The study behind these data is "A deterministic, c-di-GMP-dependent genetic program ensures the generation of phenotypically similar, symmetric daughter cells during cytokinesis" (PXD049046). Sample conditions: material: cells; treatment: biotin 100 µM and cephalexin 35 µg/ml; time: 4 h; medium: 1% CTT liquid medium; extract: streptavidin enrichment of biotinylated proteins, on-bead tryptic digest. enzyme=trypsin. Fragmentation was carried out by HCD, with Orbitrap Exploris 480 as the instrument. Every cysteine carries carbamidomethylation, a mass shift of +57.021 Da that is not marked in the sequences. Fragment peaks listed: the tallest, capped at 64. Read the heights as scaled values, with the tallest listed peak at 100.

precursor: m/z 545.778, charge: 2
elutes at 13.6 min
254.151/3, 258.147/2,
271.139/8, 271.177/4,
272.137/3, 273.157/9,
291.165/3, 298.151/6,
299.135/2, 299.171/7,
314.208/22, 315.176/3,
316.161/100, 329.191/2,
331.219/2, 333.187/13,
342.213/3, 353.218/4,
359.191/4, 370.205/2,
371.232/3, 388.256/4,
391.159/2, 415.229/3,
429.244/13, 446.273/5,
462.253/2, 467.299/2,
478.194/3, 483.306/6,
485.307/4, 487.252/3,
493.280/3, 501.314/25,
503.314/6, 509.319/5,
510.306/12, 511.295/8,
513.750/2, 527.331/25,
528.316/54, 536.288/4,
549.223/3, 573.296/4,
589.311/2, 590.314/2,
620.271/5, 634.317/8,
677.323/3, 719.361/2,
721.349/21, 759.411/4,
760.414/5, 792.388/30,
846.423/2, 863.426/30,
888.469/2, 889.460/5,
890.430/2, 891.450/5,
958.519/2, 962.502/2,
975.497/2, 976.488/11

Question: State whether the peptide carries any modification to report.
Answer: No reportable modification.

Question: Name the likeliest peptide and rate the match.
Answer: GAVAASFQDPK (confidence 99%)

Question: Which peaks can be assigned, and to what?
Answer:
a4	271.18
b4	299.17
a5	342.21
y3	359.19
b5	370.21
y4	487.25
y5	634.32
y6	721.35
y7	792.39
y8	863.43
y9	962.50